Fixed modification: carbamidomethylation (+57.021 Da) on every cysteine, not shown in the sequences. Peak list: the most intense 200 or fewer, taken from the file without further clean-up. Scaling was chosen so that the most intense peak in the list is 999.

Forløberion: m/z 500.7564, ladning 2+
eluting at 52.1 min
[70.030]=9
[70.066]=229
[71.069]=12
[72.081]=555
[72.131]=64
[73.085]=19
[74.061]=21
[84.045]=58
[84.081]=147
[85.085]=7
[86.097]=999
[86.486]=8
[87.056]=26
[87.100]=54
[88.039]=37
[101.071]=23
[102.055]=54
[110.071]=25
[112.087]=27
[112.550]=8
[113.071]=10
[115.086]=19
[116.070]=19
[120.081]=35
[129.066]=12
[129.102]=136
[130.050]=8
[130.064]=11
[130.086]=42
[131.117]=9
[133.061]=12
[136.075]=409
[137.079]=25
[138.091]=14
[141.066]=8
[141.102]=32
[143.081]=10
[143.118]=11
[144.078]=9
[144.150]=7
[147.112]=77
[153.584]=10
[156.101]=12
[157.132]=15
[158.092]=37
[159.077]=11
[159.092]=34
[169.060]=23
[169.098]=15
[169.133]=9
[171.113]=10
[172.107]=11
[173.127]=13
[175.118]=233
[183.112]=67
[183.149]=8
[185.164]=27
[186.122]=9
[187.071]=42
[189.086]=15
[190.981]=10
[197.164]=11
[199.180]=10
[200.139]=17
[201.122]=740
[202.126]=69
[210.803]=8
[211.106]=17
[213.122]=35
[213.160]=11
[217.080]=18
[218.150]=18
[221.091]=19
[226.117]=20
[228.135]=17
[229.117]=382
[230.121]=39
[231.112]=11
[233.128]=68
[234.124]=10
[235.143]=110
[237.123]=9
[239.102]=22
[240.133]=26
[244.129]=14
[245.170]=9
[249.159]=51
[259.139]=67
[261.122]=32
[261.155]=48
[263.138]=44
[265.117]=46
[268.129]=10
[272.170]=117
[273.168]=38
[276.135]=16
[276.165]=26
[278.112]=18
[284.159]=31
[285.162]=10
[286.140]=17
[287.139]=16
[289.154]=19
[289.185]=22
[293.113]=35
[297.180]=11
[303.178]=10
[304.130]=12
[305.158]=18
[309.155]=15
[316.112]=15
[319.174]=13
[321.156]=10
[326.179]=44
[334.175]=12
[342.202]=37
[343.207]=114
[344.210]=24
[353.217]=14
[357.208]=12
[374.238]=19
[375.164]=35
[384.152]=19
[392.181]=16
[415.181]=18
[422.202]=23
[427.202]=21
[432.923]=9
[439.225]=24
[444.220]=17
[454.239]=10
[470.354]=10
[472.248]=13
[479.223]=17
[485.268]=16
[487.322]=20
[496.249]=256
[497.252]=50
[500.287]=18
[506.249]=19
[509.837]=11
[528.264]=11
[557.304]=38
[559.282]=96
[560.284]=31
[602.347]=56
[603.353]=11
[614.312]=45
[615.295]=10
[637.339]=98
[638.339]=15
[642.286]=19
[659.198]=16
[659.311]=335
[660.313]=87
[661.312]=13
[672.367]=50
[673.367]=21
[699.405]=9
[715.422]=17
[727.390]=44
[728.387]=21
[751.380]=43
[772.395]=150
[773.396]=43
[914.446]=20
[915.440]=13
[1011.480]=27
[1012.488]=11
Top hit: DLLYGYTR
Match probability: 0.99
Could also be: none
PTMs: none; Elemental formula: C46H69N11O14; Calculated mass: 999.5025 Da; Mass error: -4.3 ppm; Intensity explained: 50%; Backbone bonds with an ion: 6 of 7; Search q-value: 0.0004; Source protein: CBS domain-containing protein (NITMOv2_3858, A0A0K2GH08); Species: Nitrospira moscoviensis; Order not fixed by the main ion series: D1-L2
Fragment assignments:
- 74.06: imm T
- 86.10: imm L/I
- 87.10: imm L/I isotope
- 88.04: a1
- 112.09: imm R-NH3
- 136.08: imm Y
- 137.08: imm Y isotope
- 158.09: y1-NH3
- 175.12: y1
- 201.12: a2
- 202.13: a2 isotope
- 211.11: b2-H2O
- 221.09: internal YG
- 229.12: b2
- 230.12: b2 isotope
- 237.12: internal YT-CO
- 259.14: y2-NH3
- 265.12: internal YT
- 276.17: y2
- 321.16: y5-H2O^2
- 334.18: internal LYG
- 342.20: b3
- 384.15: internal YGY
- 422.20: y3-NH3
- 439.23: y3
- 479.22: y4-NH3
- 496.25: y4
- 497.25: y4 isotope
- 642.29: y5-NH3
- 659.31: y5
- 660.31: y5 isotope
- 661.31: y5 2nd isotope
- 772.40: y6
- 773.40: y6 isotope
Likely interfering peptide: KADELGLVLSEPAR [z=3] - b2 200.14, y3 343.21, y4 472.25, y5 559.28, b6 614.31, y6 672.37, b7 727.39

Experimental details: Taxon: Nitrospira moscoviensis. Conditions of this sample: run type: fraction series; strain: M-1; genome: NZ_CP011801.1; material: cells; medium: NOB mineral salts medium with nitrite; setting: membrane bioreactor, steady state; extract: soluble protein fraction, high pH reversed-phase fractionated; fraction: high pH fraction 3. The digest was prepared with trypsin. Acquired on Q Exactive.